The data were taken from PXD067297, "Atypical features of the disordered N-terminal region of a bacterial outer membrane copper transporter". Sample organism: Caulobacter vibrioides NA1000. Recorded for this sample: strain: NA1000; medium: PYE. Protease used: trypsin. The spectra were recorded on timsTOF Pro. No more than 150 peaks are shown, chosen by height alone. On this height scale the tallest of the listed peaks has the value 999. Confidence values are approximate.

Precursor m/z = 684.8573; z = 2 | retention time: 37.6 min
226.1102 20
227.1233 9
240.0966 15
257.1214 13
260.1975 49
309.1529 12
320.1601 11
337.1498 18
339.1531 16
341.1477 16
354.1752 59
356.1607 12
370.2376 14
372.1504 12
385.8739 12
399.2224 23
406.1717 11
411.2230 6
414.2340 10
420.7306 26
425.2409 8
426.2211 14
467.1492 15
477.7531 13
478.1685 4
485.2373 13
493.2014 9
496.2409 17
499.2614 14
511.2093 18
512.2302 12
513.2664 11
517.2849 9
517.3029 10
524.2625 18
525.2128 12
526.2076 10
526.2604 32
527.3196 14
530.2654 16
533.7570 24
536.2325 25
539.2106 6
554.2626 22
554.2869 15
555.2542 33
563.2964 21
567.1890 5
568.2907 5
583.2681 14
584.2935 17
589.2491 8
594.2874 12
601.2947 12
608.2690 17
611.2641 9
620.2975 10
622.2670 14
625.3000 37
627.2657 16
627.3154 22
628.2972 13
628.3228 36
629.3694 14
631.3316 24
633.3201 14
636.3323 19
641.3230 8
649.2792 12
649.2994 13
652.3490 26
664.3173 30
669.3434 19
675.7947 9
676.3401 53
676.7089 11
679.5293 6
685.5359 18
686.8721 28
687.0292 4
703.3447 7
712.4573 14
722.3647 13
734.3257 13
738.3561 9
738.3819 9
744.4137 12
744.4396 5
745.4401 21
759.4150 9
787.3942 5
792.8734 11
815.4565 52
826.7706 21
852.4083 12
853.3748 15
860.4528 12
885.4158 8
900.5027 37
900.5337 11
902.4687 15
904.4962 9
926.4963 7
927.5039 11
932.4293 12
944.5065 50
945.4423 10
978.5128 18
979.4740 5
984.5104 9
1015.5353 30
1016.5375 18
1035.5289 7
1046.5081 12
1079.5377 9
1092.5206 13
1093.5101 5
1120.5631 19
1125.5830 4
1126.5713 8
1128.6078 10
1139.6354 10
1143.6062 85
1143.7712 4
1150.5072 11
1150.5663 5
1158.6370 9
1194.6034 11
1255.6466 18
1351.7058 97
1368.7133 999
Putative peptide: PQQAEALNEQLK
Confidence: 99%
Theoretical neutral mass: 1367.7045 Da
Error: -3.2 ppm
Explained intensity: 55%
Protein match: Small ribosomal subunit protein bS6 (rpsF, B8GVN6)
Protein positions: 16-27
Species: Caulobacter vibrioides
Precursor neutral mass: 1367.700 Da
Cleavage: one end was not made by the enzyme
Order not shown by the fragments: E9-Q10, L11-K12
Matched peaks:
260.1975 y2
337.1498 b3-NH3
354.1752 b3
372.1504 int(NEQ)
399.2224 y7-H2O++
485.2373 int(LNEQ)
499.2614 y9-H2O++
517.3029 y4
526.2604 a5
554.2626 b5
563.2964 y10-H2O++
608.2690 b6-NH3
625.3000 b6
627.3154 y11-H2O++
631.3316 y5
636.3323 y11++
676.3401 precursor-NH3++
738.3819 b7
744.4137 y6
815.4565 y7
852.4083 b8
926.4963 y8-H2O
944.5065 y8
1015.5353 y9
1016.5375 y9 isotope
1125.5830 y10-H2O
1126.5713 y10-NH3
1143.6062 y10
1368.7133 precursor